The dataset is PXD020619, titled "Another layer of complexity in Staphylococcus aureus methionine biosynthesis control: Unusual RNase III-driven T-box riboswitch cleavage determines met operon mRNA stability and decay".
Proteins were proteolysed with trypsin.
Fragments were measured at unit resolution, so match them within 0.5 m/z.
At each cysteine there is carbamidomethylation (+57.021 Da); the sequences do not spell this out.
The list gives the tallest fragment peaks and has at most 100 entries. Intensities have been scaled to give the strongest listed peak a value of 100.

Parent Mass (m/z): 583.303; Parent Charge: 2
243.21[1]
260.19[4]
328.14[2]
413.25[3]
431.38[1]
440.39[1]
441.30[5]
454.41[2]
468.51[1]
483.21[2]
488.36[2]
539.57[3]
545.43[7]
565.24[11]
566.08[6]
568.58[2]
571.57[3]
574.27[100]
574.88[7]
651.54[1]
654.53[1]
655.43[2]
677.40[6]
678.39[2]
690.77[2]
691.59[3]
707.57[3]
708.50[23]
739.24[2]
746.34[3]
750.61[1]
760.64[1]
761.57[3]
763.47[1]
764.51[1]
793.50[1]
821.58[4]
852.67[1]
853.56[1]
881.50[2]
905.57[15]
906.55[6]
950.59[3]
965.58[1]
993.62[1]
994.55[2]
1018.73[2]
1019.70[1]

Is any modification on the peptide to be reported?
Yes: a heavy SILAC label on K9.

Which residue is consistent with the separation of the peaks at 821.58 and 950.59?
The gap equals 129.01 and corresponds to glutamate (E), which has a residue mass of 129.04.

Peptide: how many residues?
It contains 9 residues.

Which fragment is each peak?
545.43: y4+
708.50: y5+
821.58: y6+
950.59: y7+
413.25: y3-H2O+
691.59: y5-NH3+
441.30: b4-NH3+
881.50: b7-NH3+
574.27: prec-H2O++

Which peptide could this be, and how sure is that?
QSEIYNYIK[Label:13C(6)15N(2)]
P(correct): 0.99

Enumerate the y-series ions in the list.
y4, y5, y6 and y7.